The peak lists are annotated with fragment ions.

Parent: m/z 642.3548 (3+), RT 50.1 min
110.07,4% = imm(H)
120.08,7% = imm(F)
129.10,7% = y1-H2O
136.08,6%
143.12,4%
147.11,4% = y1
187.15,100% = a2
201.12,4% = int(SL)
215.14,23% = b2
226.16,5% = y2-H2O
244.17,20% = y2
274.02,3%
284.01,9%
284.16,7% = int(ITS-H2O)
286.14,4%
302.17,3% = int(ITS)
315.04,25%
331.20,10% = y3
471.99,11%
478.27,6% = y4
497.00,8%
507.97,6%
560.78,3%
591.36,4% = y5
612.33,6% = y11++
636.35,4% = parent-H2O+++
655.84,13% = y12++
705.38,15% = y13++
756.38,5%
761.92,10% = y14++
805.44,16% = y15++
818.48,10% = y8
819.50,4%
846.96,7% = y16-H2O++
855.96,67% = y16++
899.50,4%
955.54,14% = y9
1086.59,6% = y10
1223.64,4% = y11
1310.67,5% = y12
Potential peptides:
1. TITSLVSHMHGAVLFSPK (confident)
Modified residues: none; Elemental formula: C87H141N23O24S; Cleavages seen: 14 of 17; Source protein: Cytoplasmic dynein 2 heavy chain 1 (DYNC2H1, Q8NCM8); Position in protein: 2663-2680; Taxon: Homo sapiens; Order not shown by the fragments: T1-I2, G11-V13

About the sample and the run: Species: Homo sapiens. Peptides were produced with trypsin as the protease. The method of fragmentation was HCD.